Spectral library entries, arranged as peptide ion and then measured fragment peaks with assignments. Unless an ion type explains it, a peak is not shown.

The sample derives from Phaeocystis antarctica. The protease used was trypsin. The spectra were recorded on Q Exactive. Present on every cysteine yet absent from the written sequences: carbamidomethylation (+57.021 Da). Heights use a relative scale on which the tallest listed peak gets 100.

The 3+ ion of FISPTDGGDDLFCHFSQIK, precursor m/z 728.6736
157.097 <17.29> "internal SP-28"
185.091 <19.98> "internal SP"
201.124 <17.49> "internal IS"
233.164 <100.00> "a2"
235.107 <10.88> "internal FS"
260.197 <9.70> "y2"
261.159 <31.91> "b2"
348.191 <9.48> "b3"
401.166 <10.32> "internal SPTD"
475.287 <14.43> "y4"
622.353 <13.48> "y5"
759.415 <12.29> "y6"
762.361 <12.30> "y13(2+)"
819.870 <10.67> "y14(2+)"
870.395 <12.21> "y15(2+)"
918.911 <15.70> "y16(2+)"
919.428 <18.40> "y7"
962.435 <12.56> "y17(2+)"
1066.515 <10.69> "y8"
1179.607 <9.84> "y9"
1523.682 <9.45> "y13"
Reliability: 0.99